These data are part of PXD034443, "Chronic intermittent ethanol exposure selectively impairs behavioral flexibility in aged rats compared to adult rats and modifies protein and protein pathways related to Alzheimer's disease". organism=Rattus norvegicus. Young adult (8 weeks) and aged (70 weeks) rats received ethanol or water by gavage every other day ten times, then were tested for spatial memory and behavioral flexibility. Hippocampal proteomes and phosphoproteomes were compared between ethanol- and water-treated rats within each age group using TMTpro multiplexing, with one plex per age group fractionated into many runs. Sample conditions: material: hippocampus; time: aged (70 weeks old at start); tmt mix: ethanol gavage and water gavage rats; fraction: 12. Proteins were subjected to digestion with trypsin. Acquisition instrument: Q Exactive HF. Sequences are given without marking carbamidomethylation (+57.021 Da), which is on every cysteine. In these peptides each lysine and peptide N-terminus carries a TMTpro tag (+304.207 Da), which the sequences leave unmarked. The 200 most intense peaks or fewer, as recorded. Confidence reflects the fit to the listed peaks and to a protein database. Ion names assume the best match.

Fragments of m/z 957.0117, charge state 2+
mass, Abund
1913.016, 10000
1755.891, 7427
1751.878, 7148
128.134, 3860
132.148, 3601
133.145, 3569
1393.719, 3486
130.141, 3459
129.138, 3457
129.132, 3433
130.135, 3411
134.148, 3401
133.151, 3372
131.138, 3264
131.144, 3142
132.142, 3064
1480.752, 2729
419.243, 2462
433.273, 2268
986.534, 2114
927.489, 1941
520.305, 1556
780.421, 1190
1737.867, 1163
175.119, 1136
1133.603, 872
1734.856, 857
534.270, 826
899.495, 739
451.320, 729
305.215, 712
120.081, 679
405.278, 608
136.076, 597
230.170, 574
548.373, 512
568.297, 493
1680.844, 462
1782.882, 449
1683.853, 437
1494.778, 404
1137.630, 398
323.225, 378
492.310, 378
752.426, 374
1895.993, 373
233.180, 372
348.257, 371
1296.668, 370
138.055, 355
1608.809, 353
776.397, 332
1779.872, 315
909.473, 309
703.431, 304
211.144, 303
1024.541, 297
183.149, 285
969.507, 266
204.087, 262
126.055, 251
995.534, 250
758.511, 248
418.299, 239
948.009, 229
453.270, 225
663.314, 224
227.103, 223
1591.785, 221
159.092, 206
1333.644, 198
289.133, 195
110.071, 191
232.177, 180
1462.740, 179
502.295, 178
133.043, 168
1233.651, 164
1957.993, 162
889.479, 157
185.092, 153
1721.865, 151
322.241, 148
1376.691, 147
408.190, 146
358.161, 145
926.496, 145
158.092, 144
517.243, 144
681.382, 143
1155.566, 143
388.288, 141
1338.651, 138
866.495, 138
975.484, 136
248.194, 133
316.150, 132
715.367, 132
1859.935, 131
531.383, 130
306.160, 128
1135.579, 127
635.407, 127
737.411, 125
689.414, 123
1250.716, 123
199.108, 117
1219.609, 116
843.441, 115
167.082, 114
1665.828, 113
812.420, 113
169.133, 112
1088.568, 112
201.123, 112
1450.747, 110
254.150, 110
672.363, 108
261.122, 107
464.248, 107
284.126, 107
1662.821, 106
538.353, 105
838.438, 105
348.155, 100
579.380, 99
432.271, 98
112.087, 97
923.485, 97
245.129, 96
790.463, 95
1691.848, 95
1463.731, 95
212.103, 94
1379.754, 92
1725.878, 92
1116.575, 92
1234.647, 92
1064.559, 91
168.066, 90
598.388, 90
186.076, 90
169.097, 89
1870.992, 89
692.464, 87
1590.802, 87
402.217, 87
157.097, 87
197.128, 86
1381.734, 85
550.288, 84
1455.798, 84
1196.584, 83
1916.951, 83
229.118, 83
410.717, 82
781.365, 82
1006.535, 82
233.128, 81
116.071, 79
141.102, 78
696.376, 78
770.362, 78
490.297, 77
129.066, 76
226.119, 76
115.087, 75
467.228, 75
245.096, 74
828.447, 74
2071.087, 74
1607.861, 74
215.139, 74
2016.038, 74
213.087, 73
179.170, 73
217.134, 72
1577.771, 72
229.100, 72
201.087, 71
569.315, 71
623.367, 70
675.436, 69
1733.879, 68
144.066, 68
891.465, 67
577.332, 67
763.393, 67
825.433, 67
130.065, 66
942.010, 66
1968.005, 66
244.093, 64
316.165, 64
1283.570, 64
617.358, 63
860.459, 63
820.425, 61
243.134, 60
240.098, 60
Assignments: 175.119 = y(1) | 306.160 = y(2) | 419.243 = y(3) | 534.270 = y(4) | 663.314 = y(5) | 776.397 = y(6) | 889.479 = y(7) | 986.534 = y(8) | 1133.603 = y(9) | 1296.668 = y(10) | 1393.719 = y(11) | 1480.752 = y(12) | 433.273 = b(1) | 520.305 = b(2) | 617.358 = b(3) | 780.421 = b(4) | 927.489 = b(5) | 1024.541 = b(6) | 1137.630 = b(7) | 1250.716 = b(8) | 1379.754 = b(9) | 1494.778 = b(10) | 1607.861 = b(11) | 158.092 = y(1)-NH3 | 289.133 = y(2)-NH3 | 402.217 = y(3)-NH3 | 517.243 = y(4)-NH3 | 969.507 = y(8)-NH3 | 1116.575 = y(9)-NH3 | 1376.691 = y(11)-NH3 | 1462.740 = y(12)-H2O | 502.295 = b(2)-H2O | 763.393 = b(4)-NH3 | 909.473 = b(5)-H2O | 1006.535 = b(6)-H2O | 1721.865 = b(12)-NH3 | 405.278 = a(1) | 492.310 = a(2) | 752.426 = a(4) | 899.495 = a(5) | 948.009 = precursor-H2O++ | 1913.016 = precursor | 348.155 = internal SPY | 358.161 = internal LED | 408.190 = internal PYF | 453.270 = internal PLLE | 568.297 = internal PLLED | 681.382 = internal PLLEDL | 112.087 = imm(R-NH3) | 120.081 = imm(F) | 136.076 = imm(Y) | 305.215 = tag ion | 128.134 = reporter | 129.132 = reporter | 129.138 = reporter | 130.135 = reporter | 130.141 = reporter | 131.138 = reporter | 131.144 = reporter | 132.142 = reporter | 132.148 = reporter | 133.145 = reporter | 133.151 = reporter | 134.148 = reporter
Peptide: QSPYFPLLEDLMR
Assignment confidence: 0.99
Other candidates: n/a
Modifications: only the fixed ones
Monoisotopic mass: 1912.0089 Da
Explained intensity: 70%
Backbone bonds with an ion: 12 of 12
Protein match: Calmodulin-regulated spectrin-associated protein 1 (Camsap1, D3Z8E6)
Location: 253-265
Protein's organism: Rattus norvegicus
Measured neutral mass: 1912.009 Da
Order not fixed by the main ion series: none